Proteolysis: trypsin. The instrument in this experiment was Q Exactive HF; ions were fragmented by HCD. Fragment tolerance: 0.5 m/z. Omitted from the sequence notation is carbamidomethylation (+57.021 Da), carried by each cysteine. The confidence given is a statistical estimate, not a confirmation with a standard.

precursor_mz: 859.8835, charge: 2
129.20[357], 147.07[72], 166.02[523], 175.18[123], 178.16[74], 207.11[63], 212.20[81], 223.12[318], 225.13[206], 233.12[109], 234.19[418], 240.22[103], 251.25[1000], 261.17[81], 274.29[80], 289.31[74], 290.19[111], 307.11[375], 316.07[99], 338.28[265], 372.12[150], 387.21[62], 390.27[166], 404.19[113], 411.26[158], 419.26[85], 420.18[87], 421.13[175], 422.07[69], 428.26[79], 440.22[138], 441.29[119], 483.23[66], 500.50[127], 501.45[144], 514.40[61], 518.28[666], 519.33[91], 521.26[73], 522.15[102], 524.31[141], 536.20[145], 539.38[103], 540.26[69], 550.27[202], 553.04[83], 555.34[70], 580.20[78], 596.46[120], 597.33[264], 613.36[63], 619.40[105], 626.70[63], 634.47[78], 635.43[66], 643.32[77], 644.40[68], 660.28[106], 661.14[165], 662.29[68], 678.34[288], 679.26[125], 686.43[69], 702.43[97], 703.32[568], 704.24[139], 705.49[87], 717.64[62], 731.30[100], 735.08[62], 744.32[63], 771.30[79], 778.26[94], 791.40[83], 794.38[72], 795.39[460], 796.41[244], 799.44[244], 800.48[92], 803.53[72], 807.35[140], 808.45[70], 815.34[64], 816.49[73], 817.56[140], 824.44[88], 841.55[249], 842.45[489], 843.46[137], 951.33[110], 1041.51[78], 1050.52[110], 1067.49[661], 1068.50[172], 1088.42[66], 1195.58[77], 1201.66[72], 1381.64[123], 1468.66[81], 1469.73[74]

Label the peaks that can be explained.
{"y1-H2O": 129.20, "y1": 147.07, "a2": 223.12, "b2-H2O": 233.12, "b2": 251.25, "y2-H2O": 289.31, "y2-NH3": 290.19, "y2": 307.11, "b3": 338.28, "y3-NH3": 404.19, "y3": 421.13, "y3 isotope": 422.07, "y4": 518.28, "y4 isotope": 519.33, "b5": 524.31, "b6-H2O": 634.47, "y5-H2O": 660.28, "y5": 678.34, "y5 isotope": 679.26, "y12++": 735.08, "y13-H2O++": 794.38, "y13++": 803.53, "y6": 807.35, "y6 isotope": 808.45, "b9": 1041.51, "y8": 1067.49, "y8 isotope": 1068.50, "y9": 1195.58, "b10": 1201.66, "y11": 1381.64, "y12": 1468.66, "y12 isotope": 1469.73}

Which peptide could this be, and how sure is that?
IHSGEKPYECPNCK
Estimated confidence: 99%

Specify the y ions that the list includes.
y1, y2, y3, y4, y5, y6, y8, y9, y11, y12 and y13.

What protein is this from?
Zinc finger E-box-binding homeobox 1 (ZEB1, P37275), residues 261 to 274 (shared; other genes: 1).

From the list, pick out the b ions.
b2, b3, b5, b9 and b10.

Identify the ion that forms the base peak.
The ion at m/z 251.25 is b2, corresponding to the first 2 residues (IH), charge 1+.